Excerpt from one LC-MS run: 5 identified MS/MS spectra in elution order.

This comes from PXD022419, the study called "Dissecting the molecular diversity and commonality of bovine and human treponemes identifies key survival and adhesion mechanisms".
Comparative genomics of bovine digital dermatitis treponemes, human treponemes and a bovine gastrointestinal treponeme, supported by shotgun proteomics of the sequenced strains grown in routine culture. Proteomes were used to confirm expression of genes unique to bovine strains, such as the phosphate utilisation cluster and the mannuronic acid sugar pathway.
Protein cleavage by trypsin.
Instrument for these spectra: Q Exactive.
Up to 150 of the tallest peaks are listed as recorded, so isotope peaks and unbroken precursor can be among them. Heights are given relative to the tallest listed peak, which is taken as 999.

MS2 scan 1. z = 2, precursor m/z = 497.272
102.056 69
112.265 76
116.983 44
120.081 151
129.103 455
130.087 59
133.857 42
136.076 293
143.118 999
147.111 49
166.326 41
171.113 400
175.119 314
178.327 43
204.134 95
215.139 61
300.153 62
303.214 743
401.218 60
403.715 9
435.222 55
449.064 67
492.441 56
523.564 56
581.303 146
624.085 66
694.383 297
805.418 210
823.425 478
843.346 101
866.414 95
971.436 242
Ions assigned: a2 = 143.118; y2 = 303.214; y6 = 823.425; b2 = 171.113; y1 = 175.119; y5 = 694.383; immonium Y = 136.076; y6-H2O = 805.418; y4 = 581.303; immonium E = 102.056; b3 = 300.153; y3-NH3 = 401.218
Proposed sequence: AVELYDKR - 99%
Molecular formula: C44H72N12O14; Observed mass: 992.529 Da

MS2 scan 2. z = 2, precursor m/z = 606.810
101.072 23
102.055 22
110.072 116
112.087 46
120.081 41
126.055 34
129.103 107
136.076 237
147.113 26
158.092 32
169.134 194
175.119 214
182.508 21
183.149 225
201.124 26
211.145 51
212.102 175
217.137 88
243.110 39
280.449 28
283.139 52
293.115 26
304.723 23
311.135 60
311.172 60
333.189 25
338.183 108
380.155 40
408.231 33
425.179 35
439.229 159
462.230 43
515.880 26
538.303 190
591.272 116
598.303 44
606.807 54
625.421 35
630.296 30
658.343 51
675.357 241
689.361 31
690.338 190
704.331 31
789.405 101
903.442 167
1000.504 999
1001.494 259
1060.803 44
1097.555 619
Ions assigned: y5 = 675.357; immonium Y = 136.076; y1 = 175.119; y4 = 538.303; a3 = 212.102; y3 = 439.229; immonium H = 110.072; y5++ = 338.183; b4 = 311.135; precursor++ = 606.807; a4 = 283.139; immonium R-NH3 = 112.087; precursor-NH3++ = 598.303; internal-GAN = 243.110; b5 = 425.179; y1-NH3 = 158.092; immonium Q = 101.072
Proposed sequence: [Gln->pyro-Glu]-QAGANLHVYTR - 99%
Molecular formula: C53H81N17O16; Observed mass: 1211.605 Da
Probably co-isolated: LPPNVVEESAR, charge 2, m/z 605.83; its peaks: b2 = 211.145; y3 = 333.189; y4 = 462.230; y5 = 591.272; y6 = 690.338; y9 = 1000.504; y10 = 1097.555

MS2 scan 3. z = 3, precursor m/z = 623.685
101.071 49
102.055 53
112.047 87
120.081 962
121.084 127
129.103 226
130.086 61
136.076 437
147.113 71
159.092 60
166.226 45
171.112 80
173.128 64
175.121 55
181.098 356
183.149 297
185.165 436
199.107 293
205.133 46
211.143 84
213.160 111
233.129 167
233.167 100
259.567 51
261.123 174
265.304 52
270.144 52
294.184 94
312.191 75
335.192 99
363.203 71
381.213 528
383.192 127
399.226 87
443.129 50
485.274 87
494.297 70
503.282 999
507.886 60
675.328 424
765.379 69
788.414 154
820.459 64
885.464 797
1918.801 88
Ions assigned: y5 = 503.282; y9 = 885.464; immonium Y = 136.076; a2 = 185.165; y7 = 675.328; internal-PT-H2O = 181.098; internal-IP-CO = 183.149; internal-PT = 199.107; y1-H2O = 129.103; internal-PY = 261.123; internal-PY-CO = 233.129; y8 = 788.414; internal-PLGD = 383.192; b2 = 213.160; y3 = 335.192; internal-PTIS = 399.226; y5-H2O = 485.274; internal-IP = 211.143; internal-LG = 171.112; internal-PTI = 312.191; y1 = 147.113; y1-NH3 = 130.086; y3-H2O++ = 159.092; internal-PAT = 270.144
Proposed sequence: IVPTISIPYPLGDPATSK - 90%
Molecular formula: C87H141N19O26; Observed mass: 1868.033 Da

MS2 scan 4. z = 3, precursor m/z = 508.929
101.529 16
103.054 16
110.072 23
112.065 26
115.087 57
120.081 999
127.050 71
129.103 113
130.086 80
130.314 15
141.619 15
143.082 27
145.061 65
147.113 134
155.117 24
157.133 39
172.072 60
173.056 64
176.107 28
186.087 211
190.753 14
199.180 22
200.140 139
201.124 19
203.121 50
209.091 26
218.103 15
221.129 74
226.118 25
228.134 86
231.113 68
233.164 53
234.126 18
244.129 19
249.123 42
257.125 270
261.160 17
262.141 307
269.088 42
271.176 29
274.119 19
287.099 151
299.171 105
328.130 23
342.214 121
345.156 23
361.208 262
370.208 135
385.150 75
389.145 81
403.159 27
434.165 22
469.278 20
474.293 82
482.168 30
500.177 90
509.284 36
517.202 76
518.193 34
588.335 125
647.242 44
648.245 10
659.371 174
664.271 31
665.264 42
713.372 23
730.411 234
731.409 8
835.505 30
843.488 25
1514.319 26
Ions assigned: immonium F = 120.081; y2 = 262.141; internal-AAN = 257.125; y3 = 361.208; y7 = 730.411; internal-AN = 186.087; y6 = 659.371; b3 = 287.099; internal-NI-CO = 200.140; internal-LAAN = 370.208; y1 = 147.113; y5 = 588.335; y1-H2O = 129.103; internal-ANI = 299.171; internal-NI = 228.134; y4 = 474.293; y1-NH3 = 130.086; b5-H2O = 517.202; internal-FT-CO = 221.129; internal-FT-H2O = 231.113; a2 = 145.061; b2 = 173.056; internal-GN = 172.072; internal-AA-CO = 115.087; internal-FL-CO = 233.164; internal-FT = 249.123; b6-NH3 = 665.264; b3-H2O = 269.088; b5-NH3 = 518.193; b6-H2O = 664.271; internal-AA = 143.082; y8 = 843.488; b4 = 434.165; y2-H2O = 244.129; internal-FL = 261.160; y7 isotope = 731.409
Proposed sequence: DGNFTFLAANIVDK - 99%
Molecular formula: C69H105N17O22; Observed mass: 1523.765 Da

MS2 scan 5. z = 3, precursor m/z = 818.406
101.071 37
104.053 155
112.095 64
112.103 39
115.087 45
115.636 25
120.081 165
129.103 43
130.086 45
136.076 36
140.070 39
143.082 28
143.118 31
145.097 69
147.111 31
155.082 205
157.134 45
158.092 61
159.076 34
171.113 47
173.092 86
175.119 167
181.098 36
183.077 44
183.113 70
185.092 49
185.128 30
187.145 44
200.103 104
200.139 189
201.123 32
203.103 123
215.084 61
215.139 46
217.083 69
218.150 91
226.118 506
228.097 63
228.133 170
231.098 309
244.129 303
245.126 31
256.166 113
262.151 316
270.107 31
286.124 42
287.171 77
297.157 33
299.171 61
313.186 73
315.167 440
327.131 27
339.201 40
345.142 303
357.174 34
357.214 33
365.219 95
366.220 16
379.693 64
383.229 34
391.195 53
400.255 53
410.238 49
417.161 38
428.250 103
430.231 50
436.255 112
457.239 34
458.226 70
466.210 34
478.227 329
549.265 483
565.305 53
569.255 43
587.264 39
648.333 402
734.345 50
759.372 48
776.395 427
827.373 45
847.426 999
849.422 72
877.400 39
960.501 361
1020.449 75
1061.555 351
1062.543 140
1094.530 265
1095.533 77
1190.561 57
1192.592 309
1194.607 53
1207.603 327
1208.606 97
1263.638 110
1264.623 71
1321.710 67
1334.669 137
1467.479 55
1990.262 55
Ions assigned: y8 = 847.426; y5 = 549.265; y7 = 776.395; y6 = 648.333; y9 = 960.501; y10 = 1061.555; y4 = 478.227; y2 = 262.151; y11 = 1192.592; b2 = 231.098; b3 = 345.142; internal-NL-CO = 200.139; internal-NL = 228.133; y1 = 175.119; immonium F = 120.081; immonium M = 104.053; y13 = 1334.669; a2 = 203.103; y12 = 1263.638; internal-AQ = 200.103; b10 = 1020.449; internal-LAQ = 313.186; b4 = 458.226; internal-SE = 217.083; y7-H2O++ = 379.693; y1-NH3 = 158.092; internal-AQV = 299.171; b12 = 1190.561; y3 = 391.195; b6 = 734.345; a4 = 430.231; y7-NH3 = 759.372; internal-AV = 171.113; internal-TL = 215.139; internal-LA-CO = 157.134; internal-AA-CO = 115.087; internal-TL-CO = 187.145; b5-H2O = 569.255; b5 = 587.264; immonium Q = 101.071; internal-GT = 159.076; internal-ENL = 357.174; y2-NH3 = 245.126; internal-AV-CO = 143.118; internal-LA = 185.128; internal-AA = 143.082; b3-H2O = 327.131
Proposed sequence: TENLEFGTGAVAAMTLAQVASESR - 99%
Molecular formula: C103H169N29O38S; Observed mass: 2452.196 Da
Probably co-isolated: ATAAILSDVLDEAFAK, charge 2, m/z 817.94; its peaks: y1 = 147.111; b2 = 173.092; y2 = 218.150; b3 = 244.129; b4 = 315.167; y3 = 365.219; b5 = 428.250; y4 = 436.255; y10 = 1094.530